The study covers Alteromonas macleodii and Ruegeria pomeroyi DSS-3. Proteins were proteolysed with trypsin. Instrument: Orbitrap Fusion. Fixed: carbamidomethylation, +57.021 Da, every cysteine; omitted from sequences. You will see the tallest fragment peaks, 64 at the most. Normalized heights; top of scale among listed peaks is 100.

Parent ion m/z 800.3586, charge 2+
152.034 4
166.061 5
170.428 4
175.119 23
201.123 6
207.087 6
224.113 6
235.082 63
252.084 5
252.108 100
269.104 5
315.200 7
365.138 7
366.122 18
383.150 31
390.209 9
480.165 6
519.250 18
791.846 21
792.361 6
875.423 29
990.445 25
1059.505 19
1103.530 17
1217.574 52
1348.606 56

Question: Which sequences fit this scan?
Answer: NHMNLDNLEESQR
How sure: very strong, 99%

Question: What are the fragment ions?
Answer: 175.119 y1 | 224.113 a2 | 235.082 b2-NH3 | 252.108 b2 | 269.104 internal HM | 365.138 b3-H2O | 366.122 b3-NH3 | 383.150 b3 | 390.209 y3 | 480.165 b4-NH3 | 519.250 y4 | 791.846 p-NH3++ | 875.423 y7 | 990.445 y8 | 1103.530 y9 | 1217.574 y10 | 1348.606 y11

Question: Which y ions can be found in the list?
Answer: y1, y3, y4, y7, y8, y9, y10 and y11.

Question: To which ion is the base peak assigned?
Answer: The annotation at m/z 252.108 is b2, which stands for the first 2 residues (NH), charge 1+.

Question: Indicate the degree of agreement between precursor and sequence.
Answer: With a calculated m/z of 800.3626, the error comes to -5.0 ppm.